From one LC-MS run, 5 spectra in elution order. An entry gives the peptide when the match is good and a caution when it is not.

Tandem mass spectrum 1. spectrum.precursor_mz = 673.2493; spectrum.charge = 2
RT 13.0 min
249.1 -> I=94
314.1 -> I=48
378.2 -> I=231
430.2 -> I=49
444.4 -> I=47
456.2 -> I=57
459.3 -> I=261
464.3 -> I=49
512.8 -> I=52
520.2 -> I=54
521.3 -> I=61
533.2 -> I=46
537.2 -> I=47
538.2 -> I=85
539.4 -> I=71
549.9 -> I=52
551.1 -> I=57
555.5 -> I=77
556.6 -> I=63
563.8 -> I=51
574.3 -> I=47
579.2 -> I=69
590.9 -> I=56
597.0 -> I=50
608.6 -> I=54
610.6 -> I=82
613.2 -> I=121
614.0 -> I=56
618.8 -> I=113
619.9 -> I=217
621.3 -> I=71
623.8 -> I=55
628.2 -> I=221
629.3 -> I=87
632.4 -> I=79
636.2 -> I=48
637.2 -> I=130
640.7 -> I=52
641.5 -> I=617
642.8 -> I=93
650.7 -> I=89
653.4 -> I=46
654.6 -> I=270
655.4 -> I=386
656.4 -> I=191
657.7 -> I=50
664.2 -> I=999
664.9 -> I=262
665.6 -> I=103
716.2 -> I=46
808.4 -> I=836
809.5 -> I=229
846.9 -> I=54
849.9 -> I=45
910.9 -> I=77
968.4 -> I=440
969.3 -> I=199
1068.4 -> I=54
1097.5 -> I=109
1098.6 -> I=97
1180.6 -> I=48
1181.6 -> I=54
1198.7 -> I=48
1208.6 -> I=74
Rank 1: M[+15.9949]TEC[+57.0215]PSC[+57.0215]GEMK 99%
Marked peaks:
249.1 -> I=94 <b2>
314.1 -> I=48 <?>
378.2 -> I=231 <b3>
430.2 -> I=49 <?>
444.4 -> I=47 <?>
456.2 -> I=57 <?>
459.3 -> I=261 <?>
464.3 -> I=49 <y4>
512.8 -> I=52 <?>
520.2 -> I=54 <b4-H2O>
521.3 -> I=61 <?>
533.2 -> I=46 <?>
537.2 -> I=47 <?>
538.2 -> I=85 <b4>
539.4 -> I=71 <?>
549.9 -> I=52 <?>
551.1 -> I=57 <?>
555.5 -> I=77 <?>
556.6 -> I=63 <?>
563.8 -> I=51 <?>
574.3 -> I=47 <?>
579.2 -> I=69 <?>
590.9 -> I=56 <?>
597.0 -> I=50 <?>
608.6 -> I=54 <?>
610.6 -> I=82 <?>
613.2 -> I=121 <?>
614.0 -> I=56 <?>
618.8 -> I=113 <?>
619.9 -> I=217 <?>
621.3 -> I=71 <?>
623.8 -> I=55 <?>
628.2 -> I=221 <?>
629.3 -> I=87 <?>
632.4 -> I=79 <?>
636.2 -> I=48 <?>
637.2 -> I=130 <?>
640.7 -> I=52 <?>
641.5 -> I=617 <?>
642.8 -> I=93 <?>
650.7 -> I=89 <?>
653.4 -> I=46 <?>
654.6 -> I=270 <?>
655.4 -> I=386 <?>
656.4 -> I=191 <?>
657.7 -> I=50 <?>
664.2 -> I=999 <prec-H2O^2+>
664.9 -> I=262 <?>
665.6 -> I=103 <?>
716.2 -> I=46 <?>
808.4 -> I=836 <y7>
809.5 -> I=229 <y7 M+1>
846.9 -> I=54 <?>
849.9 -> I=45 <?>
910.9 -> I=77 <?>
968.4 -> I=440 <y8>
969.3 -> I=199 <y8 M+1>
1068.4 -> I=54 <b9>
1097.5 -> I=109 <y9>
1098.6 -> I=97 <?>
1180.6 -> I=48 <y10-H2O>
1181.6 -> I=54 <?>
1198.7 -> I=48 <?>
1208.6 -> I=74 <?>

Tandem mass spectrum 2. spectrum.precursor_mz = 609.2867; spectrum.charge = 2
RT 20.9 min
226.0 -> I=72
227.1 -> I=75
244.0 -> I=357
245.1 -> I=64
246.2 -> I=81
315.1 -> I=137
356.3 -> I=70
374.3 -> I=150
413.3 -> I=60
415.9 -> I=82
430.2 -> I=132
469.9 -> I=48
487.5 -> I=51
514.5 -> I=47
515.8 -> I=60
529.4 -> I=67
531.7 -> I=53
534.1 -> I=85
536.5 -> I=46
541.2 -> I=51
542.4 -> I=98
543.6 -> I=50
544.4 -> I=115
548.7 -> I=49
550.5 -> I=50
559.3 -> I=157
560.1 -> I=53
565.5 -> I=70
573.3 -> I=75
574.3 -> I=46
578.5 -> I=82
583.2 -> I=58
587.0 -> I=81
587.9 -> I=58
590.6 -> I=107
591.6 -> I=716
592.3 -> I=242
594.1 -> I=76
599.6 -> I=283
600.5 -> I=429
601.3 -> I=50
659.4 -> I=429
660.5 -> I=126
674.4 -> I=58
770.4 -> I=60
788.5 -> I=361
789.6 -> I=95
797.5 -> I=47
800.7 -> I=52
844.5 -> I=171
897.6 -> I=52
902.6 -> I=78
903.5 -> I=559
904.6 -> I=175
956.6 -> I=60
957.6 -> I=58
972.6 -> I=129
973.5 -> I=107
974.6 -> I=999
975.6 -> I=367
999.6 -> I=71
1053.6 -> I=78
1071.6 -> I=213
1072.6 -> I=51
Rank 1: DQADEN[+0.9840]GIQVK 99%
Marked peaks:
226.0 -> I=72 <?>
227.1 -> I=75 <b2-NH3>
244.0 -> I=357 <b2>
245.1 -> I=64 <?>
246.2 -> I=81 <y2>
315.1 -> I=137 <b3>
356.3 -> I=70 <y3-H2O>
374.3 -> I=150 <y3>
413.3 -> I=60 <b4-NH3>
415.9 -> I=82 <?>
430.2 -> I=132 <b4>
469.9 -> I=48 <?>
487.5 -> I=51 <y4>
514.5 -> I=47 <?>
515.8 -> I=60 <?>
529.4 -> I=67 <?>
531.7 -> I=53 <?>
534.1 -> I=85 <?>
536.5 -> I=46 <?>
541.2 -> I=51 <b5-H2O>
542.4 -> I=98 <?>
543.6 -> I=50 <?>
544.4 -> I=115 <y5>
548.7 -> I=49 <?>
550.5 -> I=50 <?>
559.3 -> I=157 <b5>
560.1 -> I=53 <b5 M+1>
565.5 -> I=70 <?>
573.3 -> I=75 <?>
574.3 -> I=46 <?>
578.5 -> I=82 <?>
583.2 -> I=58 <?>
587.0 -> I=81 <?>
587.9 -> I=58 <?>
590.6 -> I=107 <?>
591.6 -> I=716 <?>
592.3 -> I=242 <?>
594.1 -> I=76 <?>
599.6 -> I=283 <?>
600.5 -> I=429 <prec-H2O^2+>
601.3 -> I=50 <?>
659.4 -> I=429 <y6>
660.5 -> I=126 <y6 M+1>
674.4 -> I=58 <b6>
770.4 -> I=60 <y7-H2O>
788.5 -> I=361 <y7>
789.6 -> I=95 <y7 M+1>
797.5 -> I=47 <?>
800.7 -> I=52 <?>
844.5 -> I=171 <b8>
897.6 -> I=52 <?>
902.6 -> I=78 <?>
903.5 -> I=559 <y8>
904.6 -> I=175 <y8 M+1>
956.6 -> I=60 <y9-H2O>
957.6 -> I=58 <?>
972.6 -> I=129 <b9>
973.5 -> I=107 <?>
974.6 -> I=999 <y9>
975.6 -> I=367 <y9 M+1>
999.6 -> I=71 <?>
1053.6 -> I=78 <b10-H2O>
1071.6 -> I=213 <b10>
1072.6 -> I=51 <b10 M+1>

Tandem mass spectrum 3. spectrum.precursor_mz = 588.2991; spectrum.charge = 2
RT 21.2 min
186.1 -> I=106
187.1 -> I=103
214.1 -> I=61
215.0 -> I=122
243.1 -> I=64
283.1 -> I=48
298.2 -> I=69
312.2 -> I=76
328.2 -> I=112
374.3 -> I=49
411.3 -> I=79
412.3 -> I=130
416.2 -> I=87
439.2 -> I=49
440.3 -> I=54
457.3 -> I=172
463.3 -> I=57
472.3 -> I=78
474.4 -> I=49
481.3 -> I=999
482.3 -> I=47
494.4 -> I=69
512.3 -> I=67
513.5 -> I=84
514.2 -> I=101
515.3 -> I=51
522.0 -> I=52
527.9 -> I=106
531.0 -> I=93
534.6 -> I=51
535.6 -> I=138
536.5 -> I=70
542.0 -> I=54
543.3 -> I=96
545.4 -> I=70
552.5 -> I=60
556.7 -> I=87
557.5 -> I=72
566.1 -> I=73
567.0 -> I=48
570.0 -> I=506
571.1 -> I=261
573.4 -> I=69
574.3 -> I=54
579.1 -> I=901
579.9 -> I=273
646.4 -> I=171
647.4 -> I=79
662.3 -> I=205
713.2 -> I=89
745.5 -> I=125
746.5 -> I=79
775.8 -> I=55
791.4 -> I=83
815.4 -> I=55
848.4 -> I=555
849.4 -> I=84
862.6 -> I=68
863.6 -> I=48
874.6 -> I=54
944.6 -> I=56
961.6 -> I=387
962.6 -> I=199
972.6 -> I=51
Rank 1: DVIGQ[+0.9840]AQTGTGK 95%
Marked peaks:
186.1 -> I=106 <y2-H2O>
187.1 -> I=103 <?>
214.1 -> I=61 <?>
215.0 -> I=122 <b2>
243.1 -> I=64 <?>
283.1 -> I=48 <?>
298.2 -> I=69 <?>
312.2 -> I=76 <?>
328.2 -> I=112 <b3>
374.3 -> I=49 <?>
411.3 -> I=79 <?>
412.3 -> I=130 <?>
416.2 -> I=87 <?>
439.2 -> I=49 <?>
440.3 -> I=54 <?>
457.3 -> I=172 <?>
463.3 -> I=57 <y5>
472.3 -> I=78 <?>
474.4 -> I=49 <?>
481.3 -> I=999 <y10^2+>
482.3 -> I=47 <?>
494.4 -> I=69 <?>
512.3 -> I=67 <?>
513.5 -> I=84 <?>
514.2 -> I=101 <b5>
515.3 -> I=51 <?>
522.0 -> I=52 <?>
527.9 -> I=106 <?>
531.0 -> I=93 <y11^2+>
534.6 -> I=51 <?>
535.6 -> I=138 <?>
536.5 -> I=70 <?>
542.0 -> I=54 <?>
543.3 -> I=96 <?>
545.4 -> I=70 <?>
552.5 -> I=60 <?>
556.7 -> I=87 <?>
557.5 -> I=72 <?>
566.1 -> I=73 <?>
567.0 -> I=48 <?>
570.0 -> I=506 <?>
571.1 -> I=261 <?>
573.4 -> I=69 <y6-H2O>
574.3 -> I=54 <?>
579.1 -> I=901 <prec-H2O^2+>
579.9 -> I=273 <?>
646.4 -> I=171 <?>
647.4 -> I=79 <?>
662.3 -> I=205 <y7>
713.2 -> I=89 <b7>
745.5 -> I=125 <?>
746.5 -> I=79 <?>
775.8 -> I=55 <?>
791.4 -> I=83 <y8>
815.4 -> I=55 <?>
848.4 -> I=555 <y9>
849.4 -> I=84 <y9 M+1>
862.6 -> I=68 <?>
863.6 -> I=48 <?>
874.6 -> I=54 <?>
944.6 -> I=56 <?>
961.6 -> I=387 <y10>
962.6 -> I=199 <y10 M+1>
972.6 -> I=51 <?>

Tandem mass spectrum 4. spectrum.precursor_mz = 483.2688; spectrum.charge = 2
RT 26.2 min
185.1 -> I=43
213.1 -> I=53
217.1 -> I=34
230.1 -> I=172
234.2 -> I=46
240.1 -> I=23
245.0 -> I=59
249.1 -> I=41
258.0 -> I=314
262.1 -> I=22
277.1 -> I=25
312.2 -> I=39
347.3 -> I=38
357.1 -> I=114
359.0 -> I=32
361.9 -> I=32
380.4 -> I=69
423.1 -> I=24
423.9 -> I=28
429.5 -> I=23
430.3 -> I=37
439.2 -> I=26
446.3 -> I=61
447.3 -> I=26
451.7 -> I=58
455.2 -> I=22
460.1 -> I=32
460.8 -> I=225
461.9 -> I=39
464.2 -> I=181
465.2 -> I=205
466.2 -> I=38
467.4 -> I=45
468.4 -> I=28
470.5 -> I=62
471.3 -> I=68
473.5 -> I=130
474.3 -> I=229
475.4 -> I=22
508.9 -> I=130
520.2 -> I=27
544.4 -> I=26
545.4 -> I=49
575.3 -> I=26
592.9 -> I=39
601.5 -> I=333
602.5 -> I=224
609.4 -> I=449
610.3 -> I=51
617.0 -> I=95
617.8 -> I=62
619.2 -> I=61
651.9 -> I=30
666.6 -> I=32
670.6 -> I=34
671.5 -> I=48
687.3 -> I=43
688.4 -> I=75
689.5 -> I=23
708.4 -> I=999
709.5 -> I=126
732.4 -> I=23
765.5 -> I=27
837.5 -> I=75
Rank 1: AE[+57.0215]VYVLSK 70%; or anything else 30%
Marked peaks:
185.1 -> I=43 <?>
213.1 -> I=53 <?>
217.1 -> I=34 <y2-NH3>
230.1 -> I=172 <a2>
234.2 -> I=46 <y2>
240.1 -> I=23 <b2-H2O>
245.0 -> I=59 <?>
249.1 -> I=41 <?>
258.0 -> I=314 <b2>
262.1 -> I=22 <?>
277.1 -> I=25 <?>
312.2 -> I=39 <?>
347.3 -> I=38 <y3>
357.1 -> I=114 <b3>
359.0 -> I=32 <?>
361.9 -> I=32 <?>
380.4 -> I=69 <?>
423.1 -> I=24 <?>
423.9 -> I=28 <?>
429.5 -> I=23 <?>
430.3 -> I=37 <?>
439.2 -> I=26 <?>
446.3 -> I=61 <y4>
447.3 -> I=26 <y4 M+1>
451.7 -> I=58 <?>
455.2 -> I=22 <?>
460.1 -> I=32 <?>
460.8 -> I=225 <?>
461.9 -> I=39 <?>
464.2 -> I=181 <?>
465.2 -> I=205 <?>
466.2 -> I=38 <?>
467.4 -> I=45 <?>
468.4 -> I=28 <?>
470.5 -> I=62 <?>
471.3 -> I=68 <?>
473.5 -> I=130 <?>
474.3 -> I=229 <prec-H2O^2+>
475.4 -> I=22 <?>
508.9 -> I=130 <?>
520.2 -> I=27 <b4>
544.4 -> I=26 <?>
545.4 -> I=49 <?>
575.3 -> I=26 <?>
592.9 -> I=39 <?>
601.5 -> I=333 <?>
602.5 -> I=224 <?>
609.4 -> I=449 <y5>
610.3 -> I=51 <y5 M+1>
617.0 -> I=95 <?>
617.8 -> I=62 <?>
619.2 -> I=61 <b5>
651.9 -> I=30 <?>
666.6 -> I=32 <?>
670.6 -> I=34 <?>
671.5 -> I=48 <?>
687.3 -> I=43 <?>
688.4 -> I=75 <?>
689.5 -> I=23 <?>
708.4 -> I=999 <y6>
709.5 -> I=126 <y6 M+1>
732.4 -> I=23 <b6>
765.5 -> I=27 <?>
837.5 -> I=75 <?>

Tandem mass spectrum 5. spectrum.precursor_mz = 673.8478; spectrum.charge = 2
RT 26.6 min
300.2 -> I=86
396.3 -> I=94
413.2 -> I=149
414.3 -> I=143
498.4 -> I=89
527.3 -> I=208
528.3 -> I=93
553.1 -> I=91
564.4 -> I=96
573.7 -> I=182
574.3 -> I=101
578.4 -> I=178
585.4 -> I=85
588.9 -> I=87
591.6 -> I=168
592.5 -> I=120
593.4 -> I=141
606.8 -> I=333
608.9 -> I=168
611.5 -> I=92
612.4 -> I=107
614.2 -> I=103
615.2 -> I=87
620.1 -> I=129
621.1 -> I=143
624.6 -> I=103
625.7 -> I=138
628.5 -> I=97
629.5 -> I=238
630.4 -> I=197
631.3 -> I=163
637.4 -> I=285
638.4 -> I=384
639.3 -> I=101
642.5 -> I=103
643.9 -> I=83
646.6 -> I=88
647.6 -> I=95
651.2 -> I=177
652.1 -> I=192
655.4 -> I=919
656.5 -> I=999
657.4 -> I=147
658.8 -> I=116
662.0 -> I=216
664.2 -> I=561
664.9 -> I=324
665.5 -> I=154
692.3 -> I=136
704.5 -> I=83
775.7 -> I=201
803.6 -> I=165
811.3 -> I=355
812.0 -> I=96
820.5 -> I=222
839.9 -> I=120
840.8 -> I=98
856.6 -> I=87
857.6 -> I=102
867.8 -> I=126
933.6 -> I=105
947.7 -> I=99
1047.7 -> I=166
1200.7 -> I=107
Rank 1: SLVNLQNN[+0.9840]SQTK 50%; or SLVNLQNNSQ[+0.9840]TK 40%
Same sequence; the site is what is uncertain.
Marked peaks under the best match:
300.2 -> I=86 <b3>
396.3 -> I=94 <b4-H2O>
413.2 -> I=149 <?>
414.3 -> I=143 <?>
498.4 -> I=89 <?>
527.3 -> I=208 <b5>
528.3 -> I=93 <b5 M+1>
553.1 -> I=91 <?>
564.4 -> I=96 <?>
573.7 -> I=182 <?>
574.3 -> I=101 <?>
578.4 -> I=178 <y5>
585.4 -> I=85 <?>
588.9 -> I=87 <?>
591.6 -> I=168 <?>
592.5 -> I=120 <?>
593.4 -> I=141 <?>
606.8 -> I=333 <?>
608.9 -> I=168 <?>
611.5 -> I=92 <?>
612.4 -> I=107 <?>
614.2 -> I=103 <?>
615.2 -> I=87 <?>
620.1 -> I=129 <?>
621.1 -> I=143 <?>
624.6 -> I=103 <?>
625.7 -> I=138 <?>
628.5 -> I=97 <?>
629.5 -> I=238 <?>
630.4 -> I=197 <?>
631.3 -> I=163 <?>
637.4 -> I=285 <b6-H2O>
638.4 -> I=384 <b6-NH3>
639.3 -> I=101 <b6-NH3 M+1>
642.5 -> I=103 <?>
643.9 -> I=83 <?>
646.6 -> I=88 <?>
647.6 -> I=95 <?>
651.2 -> I=177 <?>
652.1 -> I=192 <?>
655.4 -> I=919 <b6>
656.5 -> I=999 <?>
657.4 -> I=147 <?>
658.8 -> I=116 <?>
662.0 -> I=216 <?>
664.2 -> I=561 <?>
664.9 -> I=324 <prec-H2O^2+>
665.5 -> I=154 <?>
692.3 -> I=136 <y6>
704.5 -> I=83 <?>
775.7 -> I=201 <?>
803.6 -> I=165 <?>
811.3 -> I=355 <?>
812.0 -> I=96 <?>
820.5 -> I=222 <y7>
839.9 -> I=120 <?>
840.8 -> I=98 <?>
856.6 -> I=87 <?>
857.6 -> I=102 <?>
867.8 -> I=126 <?>
933.6 -> I=105 <y8>
947.7 -> I=99 <?>
1047.7 -> I=166 <y9>
1200.7 -> I=107 <b11>

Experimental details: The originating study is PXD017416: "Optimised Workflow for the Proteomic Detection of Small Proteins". The specimen is from Bacillus subtilis subsp. subtilis str. 168. Recorded for this sample: strain: 168 trp+; material: cells (intracellular proteins); extract: Lys-C digest; method: LTQ Orbitrap Elite, CID. Fragmentation mode: CID. Fragment masses are of low resolution, good to about 0.5 m/z.